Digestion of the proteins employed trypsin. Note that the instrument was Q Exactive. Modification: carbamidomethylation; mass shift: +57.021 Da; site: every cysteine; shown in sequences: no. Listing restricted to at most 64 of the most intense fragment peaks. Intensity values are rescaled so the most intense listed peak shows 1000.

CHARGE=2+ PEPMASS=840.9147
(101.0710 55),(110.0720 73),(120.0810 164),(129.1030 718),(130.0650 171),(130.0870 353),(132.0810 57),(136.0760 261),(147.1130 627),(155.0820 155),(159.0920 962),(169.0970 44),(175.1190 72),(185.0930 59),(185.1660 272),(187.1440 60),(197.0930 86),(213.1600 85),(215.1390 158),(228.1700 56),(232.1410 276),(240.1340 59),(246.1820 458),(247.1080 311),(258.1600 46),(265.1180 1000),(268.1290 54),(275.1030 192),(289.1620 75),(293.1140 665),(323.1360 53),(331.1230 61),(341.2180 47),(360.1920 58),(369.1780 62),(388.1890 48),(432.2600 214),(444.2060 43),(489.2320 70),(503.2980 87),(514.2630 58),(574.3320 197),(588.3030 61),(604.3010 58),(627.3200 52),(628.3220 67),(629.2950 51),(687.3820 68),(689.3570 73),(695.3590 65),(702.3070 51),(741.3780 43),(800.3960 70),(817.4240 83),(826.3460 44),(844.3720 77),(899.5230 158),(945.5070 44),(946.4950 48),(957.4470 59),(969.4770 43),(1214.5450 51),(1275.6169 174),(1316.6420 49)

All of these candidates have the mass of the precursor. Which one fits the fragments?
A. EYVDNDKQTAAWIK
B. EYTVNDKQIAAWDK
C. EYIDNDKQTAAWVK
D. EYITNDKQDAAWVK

D; EYITNDKQDAAWVK.

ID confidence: firm
Interpreted peaks:
101.07	immonium Q
129.10	y1-H2O
130.09	y1-NH3
136.08	immonium Y
147.11	y1
159.09	immonium W
187.14	internal IT-CO
215.14	internal IT
228.17	y2-H2O
246.18	y2
265.12	a2
275.10	b2-H2O
293.11	b2
331.12	internal TND
388.19	b3-H2O
432.26	y3
444.21	internal ITND
489.23	b4-H2O
503.30	y4
574.33	y5
689.36	y6
800.40	y7-NH3
817.42	y7
945.51	y8
1275.62	y11